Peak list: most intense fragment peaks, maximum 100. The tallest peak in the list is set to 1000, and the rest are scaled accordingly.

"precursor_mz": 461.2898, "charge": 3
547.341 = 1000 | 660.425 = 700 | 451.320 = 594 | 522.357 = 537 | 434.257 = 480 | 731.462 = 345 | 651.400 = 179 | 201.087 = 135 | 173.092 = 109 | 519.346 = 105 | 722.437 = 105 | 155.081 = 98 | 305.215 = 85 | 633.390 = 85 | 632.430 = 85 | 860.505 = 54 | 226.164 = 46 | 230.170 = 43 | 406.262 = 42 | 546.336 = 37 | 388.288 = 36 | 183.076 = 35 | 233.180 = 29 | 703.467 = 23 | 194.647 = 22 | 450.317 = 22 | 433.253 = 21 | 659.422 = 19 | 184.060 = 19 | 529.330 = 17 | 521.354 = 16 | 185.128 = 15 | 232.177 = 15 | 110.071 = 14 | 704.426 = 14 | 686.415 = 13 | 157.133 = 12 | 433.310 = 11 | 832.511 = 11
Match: (tmtpro)-ELIAEAK(tmtpro) 0.60; alternatively (tmtpro)-ELLAEAK(tmtpro) 0.35
Measured neutral mass: 1380.848 Da
What each peak is for the first candidate: 157.133: int. IA-CO | 173.092: int. AE-CO | 183.076: int. AE-H2O | 185.128: int. IA | 201.087: int. AE | 226.164: y1++ | 305.215: tag ion | 406.262: a1 | 433.310: y1-H2O | 434.257: b1 | 451.320: y1 | 519.346: a2 | 522.357: y2 | 529.330: b2-H2O | 547.341: b2 | 632.430: a3 | 633.390: y3-H2O | 651.400: y3 | 660.425: b3 | 703.467: a4 | 704.426: y4-H2O | 722.437: y4 | 731.462: b4 | 832.511: a5 | 860.505: b5

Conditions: The biological material was derived from Rattus norvegicus. Sample details: material: hippocampus; time: aged (70 weeks old at start); tmt mix: ethanol gavage and water gavage rats; fraction: 1. The peptides result from digestion with trypsin. Acquisition was done on Q Exactive HF.